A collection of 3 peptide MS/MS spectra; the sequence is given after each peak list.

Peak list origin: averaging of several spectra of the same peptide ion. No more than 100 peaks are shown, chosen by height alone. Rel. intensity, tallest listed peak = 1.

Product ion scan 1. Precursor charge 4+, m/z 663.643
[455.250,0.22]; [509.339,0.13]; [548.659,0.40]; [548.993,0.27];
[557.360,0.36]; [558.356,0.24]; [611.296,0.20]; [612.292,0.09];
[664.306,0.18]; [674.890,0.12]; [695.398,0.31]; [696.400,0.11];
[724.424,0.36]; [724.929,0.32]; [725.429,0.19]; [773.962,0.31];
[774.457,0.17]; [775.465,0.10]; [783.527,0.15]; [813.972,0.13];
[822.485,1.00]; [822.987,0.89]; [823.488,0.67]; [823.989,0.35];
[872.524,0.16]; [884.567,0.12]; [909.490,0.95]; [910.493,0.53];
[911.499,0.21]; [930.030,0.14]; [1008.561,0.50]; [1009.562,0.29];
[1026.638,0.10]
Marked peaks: 822.485 is y17^2 | 909.490 is b9 | 822.987 is y17^2 13C | 823.488 is y17^2 13C2 | 910.493 is b9 13C | 1008.561 is b10 | 548.659 is y17^3 | 557.360 is y5 | 724.424 is y15^2 | 823.989 is y17^2 13C3 | 724.929 is y15^2 13C | 773.962 is y16^2 | 695.398 is b7 | 1009.562 is b10 13C | 548.993 is y17^3 13C | 558.356 is y5 13C | 455.250 is b9^2 | 911.499 is b9 13C2 | 611.296 is internal-PLADVD | 725.429 is y15^2 13C2 | 774.457 is y16^2 13C | 783.527 is y7 | 509.339 is b5 | 813.972 is y17-NH3^2 | 674.890 is y14^2 | 884.567 is y8 | 696.400 is b7 13C | 1026.638 is y10 | 612.292 is internal-PLADVD 13C
Call: KGLPLADVDVPVVGGHAAATILPLLSK
Conf.: strong
Matched intensity: 94% | Bonds covered: 11 of 26

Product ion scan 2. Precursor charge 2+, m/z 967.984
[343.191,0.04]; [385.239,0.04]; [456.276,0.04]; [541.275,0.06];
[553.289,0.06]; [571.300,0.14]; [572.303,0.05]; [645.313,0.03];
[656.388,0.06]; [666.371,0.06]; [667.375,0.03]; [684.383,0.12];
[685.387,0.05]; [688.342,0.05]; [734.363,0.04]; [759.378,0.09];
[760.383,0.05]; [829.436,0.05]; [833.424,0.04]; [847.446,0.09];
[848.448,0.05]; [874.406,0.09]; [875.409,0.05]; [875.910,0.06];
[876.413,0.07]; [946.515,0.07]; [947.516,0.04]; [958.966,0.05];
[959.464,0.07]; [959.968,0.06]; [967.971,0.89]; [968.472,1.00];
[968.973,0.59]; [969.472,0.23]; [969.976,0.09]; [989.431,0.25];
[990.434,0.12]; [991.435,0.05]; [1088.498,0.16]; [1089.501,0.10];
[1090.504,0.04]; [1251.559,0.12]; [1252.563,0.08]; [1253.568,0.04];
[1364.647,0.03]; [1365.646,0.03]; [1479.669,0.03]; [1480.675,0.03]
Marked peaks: 968.472 is prec^2 13C | 967.971 is prec^2 | 968.973 is prec^2 13C2 | 989.431 is y9 | 969.472 is prec^2 13C3 | 1088.498 is y10 | 571.300 is b6 | 990.434 is y9 13C | 1251.559 is y11 | 684.383 is b7 | 1089.501 is y10 13C | 847.446 is b8 | 759.378 is y7 | 874.406 is y8 | 1252.563 is y11 13C | 876.413 is y16^2 13C | 946.515 is b9 | 959.464 is prec-NH3^2 | 875.910 is y16^2 | 541.275 is y5 | 666.371 is b7-H2O | 656.388 is a7 | 959.968 is prec-NH3^2 13C | 553.289 is b6-H2O | 572.303 is b6 13C | 688.342 is y6 | 848.448 is b8 13C | 685.387 is b7 13C | 829.436 is b8-H2O | 875.409 is y8 13C | 958.966 is prec-H2O^2 | 991.435 is y9 13C2 | 760.383 is y7 13C | 456.276 is b5 | 947.516 is b9 13C | 1090.504 is y10 13C2 | 1253.568 is y11 13C2 | 385.239 is b4 | 343.191 is internal-ASLA | 1364.647 is y12 | 667.375 is b7-H2O 13C | 1479.669 is y13 | 1480.675 is y13 13C | 1365.646 is y12 13C
Call: LASLADLYVN[Deamidated]DAFGTAHR
Conf.: very strong
Matched intensity: 96% | Bonds covered: 11 of 17

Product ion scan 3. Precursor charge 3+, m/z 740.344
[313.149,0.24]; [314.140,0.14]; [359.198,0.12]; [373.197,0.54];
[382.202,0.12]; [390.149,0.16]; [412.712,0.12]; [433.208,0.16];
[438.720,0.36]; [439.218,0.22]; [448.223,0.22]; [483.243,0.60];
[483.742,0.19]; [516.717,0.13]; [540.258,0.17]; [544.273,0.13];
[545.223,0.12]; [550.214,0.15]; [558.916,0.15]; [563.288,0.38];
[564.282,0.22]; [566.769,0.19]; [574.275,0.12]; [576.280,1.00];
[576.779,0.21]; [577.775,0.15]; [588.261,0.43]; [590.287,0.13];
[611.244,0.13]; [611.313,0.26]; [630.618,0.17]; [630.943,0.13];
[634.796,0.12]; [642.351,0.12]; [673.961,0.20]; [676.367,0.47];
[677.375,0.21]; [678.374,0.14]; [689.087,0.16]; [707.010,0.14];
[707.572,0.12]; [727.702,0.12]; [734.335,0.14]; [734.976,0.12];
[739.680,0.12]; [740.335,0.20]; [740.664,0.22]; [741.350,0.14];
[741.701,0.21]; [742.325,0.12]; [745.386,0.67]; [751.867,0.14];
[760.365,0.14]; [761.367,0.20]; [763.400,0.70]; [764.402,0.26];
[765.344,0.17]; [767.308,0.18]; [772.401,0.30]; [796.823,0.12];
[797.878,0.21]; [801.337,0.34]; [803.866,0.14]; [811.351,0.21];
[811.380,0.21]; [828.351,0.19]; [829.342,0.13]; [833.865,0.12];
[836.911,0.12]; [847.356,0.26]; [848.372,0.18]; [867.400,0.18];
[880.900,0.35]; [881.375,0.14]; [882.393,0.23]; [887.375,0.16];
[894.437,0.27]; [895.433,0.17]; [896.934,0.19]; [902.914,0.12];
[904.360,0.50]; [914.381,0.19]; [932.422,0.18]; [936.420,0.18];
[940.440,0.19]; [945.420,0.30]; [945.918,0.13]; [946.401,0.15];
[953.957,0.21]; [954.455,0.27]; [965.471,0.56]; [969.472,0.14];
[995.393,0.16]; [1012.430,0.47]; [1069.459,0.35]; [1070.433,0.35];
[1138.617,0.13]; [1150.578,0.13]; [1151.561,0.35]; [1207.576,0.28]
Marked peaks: 763.400 is b8 | 745.386 is b8-H2O | 483.243 is b10^2 | 965.471 is b10 | 373.197 is b8-H2O^2 | 676.367 is b7 | 1012.430 is y9 | 563.288 is b6 | 438.720 is b9-H2O^2 | 1069.459 is y10 | 880.900 is b19-H2O^2 | 801.337 is y7 | 945.420 is b20-NH3^2 | 1207.576 is b13 | 894.437 is b9 | 954.455 is b20^2 13C | 764.402 is b8 13C | 313.149 is y2 | 439.218 is b9-H2O^2 13C | 740.664 is prec^3 13C | 564.282 is b6 13C | 677.375 is b7 13C | 953.957 is b20^2 | 740.335 is prec^3 | 483.742 is b10^2 13C | 566.769 is b12-H2O^2 | 895.433 is b9 13C | 540.258 is b11^2 | 995.393 is y9-NH3 | 314.140 is internal-ANAG | 760.365 is b16^2 | 881.375 is b19-NH3^2 | 751.867 is b16-NH3^2 | 734.335 is prec-H2O^3 | 678.374 is b7 13C2 | 1150.578 is b12 | 945.918 is b20-NH3^2 13C | 382.202 is b8^2
Call: HTAPGVLSMANAGPNTN[Deamidated]GSQFF
Conf.: strong
Close rivals: HTAPGVLSMANAGPNTNGSQ[Deamidated]FF - very weak
Localization is not certain.
Matched intensity: 48% | Bonds covered: 11 of 21

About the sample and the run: The sample originates from Zea mays. Fragmentation technique: CID.